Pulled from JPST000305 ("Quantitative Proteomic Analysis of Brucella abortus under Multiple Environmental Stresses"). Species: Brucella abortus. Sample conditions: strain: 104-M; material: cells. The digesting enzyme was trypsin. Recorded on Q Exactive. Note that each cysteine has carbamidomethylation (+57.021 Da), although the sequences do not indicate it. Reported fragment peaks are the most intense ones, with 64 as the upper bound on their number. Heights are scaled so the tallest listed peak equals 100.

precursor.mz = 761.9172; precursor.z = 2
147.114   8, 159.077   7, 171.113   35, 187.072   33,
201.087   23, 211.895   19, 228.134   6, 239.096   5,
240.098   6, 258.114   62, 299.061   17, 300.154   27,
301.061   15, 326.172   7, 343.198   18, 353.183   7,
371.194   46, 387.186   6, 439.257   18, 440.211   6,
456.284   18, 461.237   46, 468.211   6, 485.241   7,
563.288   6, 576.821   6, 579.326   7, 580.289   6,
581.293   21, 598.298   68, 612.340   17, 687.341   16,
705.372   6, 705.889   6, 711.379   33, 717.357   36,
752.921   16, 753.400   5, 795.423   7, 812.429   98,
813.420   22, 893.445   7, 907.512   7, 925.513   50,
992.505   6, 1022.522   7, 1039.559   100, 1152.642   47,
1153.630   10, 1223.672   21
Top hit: LGEALNITLHGQEK
Certainty: very strong, 99%
Runners-up: nothing close
Chemical formula: C66H111N19O22; Theoretical neutral mass: 1521.8151 Da; Backbone bonds with an ion: 11 of 13; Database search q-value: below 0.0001; Protein match: site-specific DNA-methyltransferase (adenine-specific) (hsdM, Q578W4); Location: 226-239; Protein's organism: Brucella abortus; Precursor neutral mass: 1521.820 Da; Residues whose order the peaks leave open: G11-E13
Peak assignments: 147.114 y1, 461.237 y4, 598.298 y5, 711.379 y6, 812.429 y7, 925.513 y8, 1039.559 y9, 1152.642 y10, 576.821 y10^2, 1223.672 y11, 612.340 y11^2, 705.372 y13^2, 171.113 b2, 300.154 b3, 371.194 b4, 387.186 y3-NH3, 580.289 y5-H2O, 1022.522 y9-NH3, 353.183 b4-H2O, 581.293 b6-NH3, 795.423 b8-NH3, 907.512 b9-H2O, 343.198 a4, 752.921 p-H2O^2, 753.400 p-NH3^2, 159.077 int GE-CO, 187.072 int GE, 201.087 int EA, 228.134 int LN